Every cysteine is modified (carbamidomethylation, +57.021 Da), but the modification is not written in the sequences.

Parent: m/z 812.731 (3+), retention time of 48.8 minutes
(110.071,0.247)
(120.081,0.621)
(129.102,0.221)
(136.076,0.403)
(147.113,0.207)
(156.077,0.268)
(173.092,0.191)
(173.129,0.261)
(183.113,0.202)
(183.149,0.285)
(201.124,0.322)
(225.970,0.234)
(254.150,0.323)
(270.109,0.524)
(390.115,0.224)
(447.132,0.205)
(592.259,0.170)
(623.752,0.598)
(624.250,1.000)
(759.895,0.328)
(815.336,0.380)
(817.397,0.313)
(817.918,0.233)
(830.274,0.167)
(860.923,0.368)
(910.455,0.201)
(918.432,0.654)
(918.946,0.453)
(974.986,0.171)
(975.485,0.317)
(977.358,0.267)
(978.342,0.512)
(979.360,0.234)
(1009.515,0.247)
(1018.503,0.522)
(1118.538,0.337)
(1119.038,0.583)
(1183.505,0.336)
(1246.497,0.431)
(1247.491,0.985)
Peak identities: 147.113: y1; 910.455: y8; 1009.515: y9; 759.895: y14^2; 817.397: y15^2; 860.923: y16^2; 918.432: y17^2; 974.986: y18^2; 1018.503: y19^2; 1118.538: y21^2; 201.124: b2; 129.102: y1-H2O; 183.113: b2-H2O; 254.150: b3-H2O; 173.129: a2; 110.071: imm H; 136.076: imm Y; 975.485: y18^2 13C; 1119.038: y21^2 13C
Peptide: VTAESLDSDTTGLHVTEYADALK (prob. 90%)
Modifications: none
Theoretical neutral mass: 2435.1704 Da
Matched intensity: 43%
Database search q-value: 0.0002
Neutral mass: 2435.171 Da
Order not shown by the fragments: V1-T2, A3-E4, T10-H14, T16-L22

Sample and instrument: Sample origin: Scophthalmus maximus. Sample details: material: liver lipid droplets; time: 48 hours post-injection; treatment: PBS injection (control). The enzyme used for digestion was trypsin. Measured on Q Exactive HF (HCD).